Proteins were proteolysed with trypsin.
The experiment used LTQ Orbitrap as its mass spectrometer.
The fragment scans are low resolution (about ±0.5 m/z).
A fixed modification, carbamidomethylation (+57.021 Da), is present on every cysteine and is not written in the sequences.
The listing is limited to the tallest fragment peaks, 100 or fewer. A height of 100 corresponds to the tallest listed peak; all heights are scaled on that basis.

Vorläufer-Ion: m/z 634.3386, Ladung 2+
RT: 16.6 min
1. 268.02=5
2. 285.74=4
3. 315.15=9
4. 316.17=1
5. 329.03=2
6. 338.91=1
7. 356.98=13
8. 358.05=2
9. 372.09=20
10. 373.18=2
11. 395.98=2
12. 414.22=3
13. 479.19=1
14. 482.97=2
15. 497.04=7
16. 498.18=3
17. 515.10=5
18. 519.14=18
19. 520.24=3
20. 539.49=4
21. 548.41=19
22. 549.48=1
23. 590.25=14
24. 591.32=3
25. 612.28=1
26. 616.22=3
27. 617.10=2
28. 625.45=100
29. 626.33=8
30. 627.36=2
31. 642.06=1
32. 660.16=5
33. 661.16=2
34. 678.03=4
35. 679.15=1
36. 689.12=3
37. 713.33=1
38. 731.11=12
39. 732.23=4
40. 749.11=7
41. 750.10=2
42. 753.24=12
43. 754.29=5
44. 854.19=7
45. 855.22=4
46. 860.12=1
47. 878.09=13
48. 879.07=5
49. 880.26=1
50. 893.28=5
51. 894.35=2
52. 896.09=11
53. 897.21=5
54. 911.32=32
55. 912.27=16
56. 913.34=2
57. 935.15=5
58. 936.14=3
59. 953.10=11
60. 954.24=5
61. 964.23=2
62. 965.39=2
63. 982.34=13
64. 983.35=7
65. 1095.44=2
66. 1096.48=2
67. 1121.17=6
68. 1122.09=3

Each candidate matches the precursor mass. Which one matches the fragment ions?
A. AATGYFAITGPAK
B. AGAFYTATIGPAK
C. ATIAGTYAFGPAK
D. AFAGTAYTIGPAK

C; ATIAGTYAFGPAK.

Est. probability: 99%
Interpreted peaks:
| m/z | ion |
|---|---|
| 268.02 | b3-H2O |
| 315.15 | y3 |
| 329.03 | a4 |
| 356.98 | b4 |
| 358.05 | b4 13C |
| 372.09 | y4 |
| 373.18 | y4 13C |
| 395.98 | b5-H2O |
| 414.22 | b5 |
| 497.04 | b6-H2O |
| 498.18 | b6-H2O 13C |
| 515.10 | b6 |
| 519.14 | y5 |
| 520.24 | y5 13C |
| 548.41 | y11 2+ |
| 590.25 | y6 |
| 591.32 | y6 13C |
| 625.45 | parent-H2O 2+ |
| 660.16 | b7-H2O |
| 661.16 | b7-H2O 13C |
| 678.03 | b7 |
| 679.15 | b7 13C |
| 731.11 | b8-H2O |
| 732.23 | b8-H2O 13C |
| 749.11 | b8 |
| 750.10 | b8 13C |
| 753.24 | y7 |
| 754.29 | y7 13C |
| 854.19 | y8 |
| 855.22 | y8 13C |
| 893.28 | y9-H2O |
| 896.09 | b9 |
| 897.21 | b9 13C |
| 911.32 | y9 |
| 912.27 | y9 13C |
| 953.10 | b10 |
| 954.24 | b10 13C |
| 982.34 | y10 |
| 983.35 | y10 13C |
| 1095.44 | y11 |